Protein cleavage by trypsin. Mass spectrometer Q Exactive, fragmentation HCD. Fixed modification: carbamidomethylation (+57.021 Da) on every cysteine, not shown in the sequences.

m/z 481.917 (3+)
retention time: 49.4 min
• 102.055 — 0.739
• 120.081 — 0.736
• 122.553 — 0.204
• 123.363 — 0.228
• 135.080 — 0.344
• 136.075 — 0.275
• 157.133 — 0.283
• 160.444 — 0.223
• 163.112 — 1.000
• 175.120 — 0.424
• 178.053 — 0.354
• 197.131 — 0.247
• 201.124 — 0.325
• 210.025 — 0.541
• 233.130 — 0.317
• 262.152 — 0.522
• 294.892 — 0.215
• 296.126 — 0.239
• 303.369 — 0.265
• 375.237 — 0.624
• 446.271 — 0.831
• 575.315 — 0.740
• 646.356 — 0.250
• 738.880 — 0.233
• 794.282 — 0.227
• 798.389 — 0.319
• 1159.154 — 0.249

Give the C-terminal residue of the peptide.
Arginine (R).

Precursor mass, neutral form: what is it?
Neutral mass = 3 × (m/z − 1.00728) = 1442.729 Da.

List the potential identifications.
1. LPDTIEEAEALSR, probability 99%

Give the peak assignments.
y_1 +R = 175.12; y_2 +S = 262.15; y_3 +L = 375.24; y_4 +A = 446.27; y_5 +E = 575.32; y_6 +A = 646.36; b_7 = 798.39; imm(E) = 102.06

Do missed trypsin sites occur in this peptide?
No missed sites.

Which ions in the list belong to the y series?
y1, y2, y3, y4, y5 and y6.

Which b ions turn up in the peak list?
b7.

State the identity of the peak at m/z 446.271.
The signal at m/z 446.271 is annotated y_4: the last 4 residues (ALSR), charge 1+.